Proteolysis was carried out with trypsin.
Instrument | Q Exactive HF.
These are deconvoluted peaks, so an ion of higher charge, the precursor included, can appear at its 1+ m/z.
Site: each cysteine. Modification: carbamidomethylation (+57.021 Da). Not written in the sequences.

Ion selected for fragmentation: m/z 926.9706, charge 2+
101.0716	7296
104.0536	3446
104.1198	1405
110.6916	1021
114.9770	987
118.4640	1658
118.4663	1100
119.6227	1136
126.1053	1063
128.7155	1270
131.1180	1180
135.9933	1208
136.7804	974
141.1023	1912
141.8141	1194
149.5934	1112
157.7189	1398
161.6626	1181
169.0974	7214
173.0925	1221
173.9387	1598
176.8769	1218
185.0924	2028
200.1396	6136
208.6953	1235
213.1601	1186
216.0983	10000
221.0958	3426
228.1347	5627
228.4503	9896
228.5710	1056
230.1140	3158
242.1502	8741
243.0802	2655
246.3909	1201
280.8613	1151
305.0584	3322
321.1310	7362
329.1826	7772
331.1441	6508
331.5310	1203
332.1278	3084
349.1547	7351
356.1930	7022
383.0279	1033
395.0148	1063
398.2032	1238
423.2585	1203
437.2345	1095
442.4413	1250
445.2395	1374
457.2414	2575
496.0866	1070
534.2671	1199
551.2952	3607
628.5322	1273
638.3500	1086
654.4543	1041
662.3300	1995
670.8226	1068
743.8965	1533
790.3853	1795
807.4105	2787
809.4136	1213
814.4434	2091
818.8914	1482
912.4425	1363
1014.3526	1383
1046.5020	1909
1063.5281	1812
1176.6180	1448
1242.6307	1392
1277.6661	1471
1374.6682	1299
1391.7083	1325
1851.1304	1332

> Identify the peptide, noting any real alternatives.
  QTIAHQQQQLTNLQMA | 99%

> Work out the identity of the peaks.
a1 at 101.0716, M immonium at 104.0536, y2 at 221.0958, b2 at 230.1140, internal-LTN at 329.1826, y3-18 at 331.1441, y3-17 at 332.1278, y3 at 349.1547, internal-NLQ at 356.1930, internal-QLTN at 457.2414, b5-17 at 534.2671, b5 at 551.2952, b6-17 at 662.3300, b13-18^2 at 743.8965, b7-17 at 790.3853, b7 at 807.4105, b9-17 at 1046.5020, b9 at 1063.5281, b10 at 1176.6180, b11 at 1277.6661, b12-17 at 1374.6682, b12 at 1391.7083

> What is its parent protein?
Poly(U)-binding-splicing factor PUF60 (Puf60, Q3UEB3), residues 91 to 106.

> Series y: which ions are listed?
y2 and y3.

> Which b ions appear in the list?
b2, b5, b7, b9, b10, b11 and b12.

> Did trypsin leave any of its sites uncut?
None.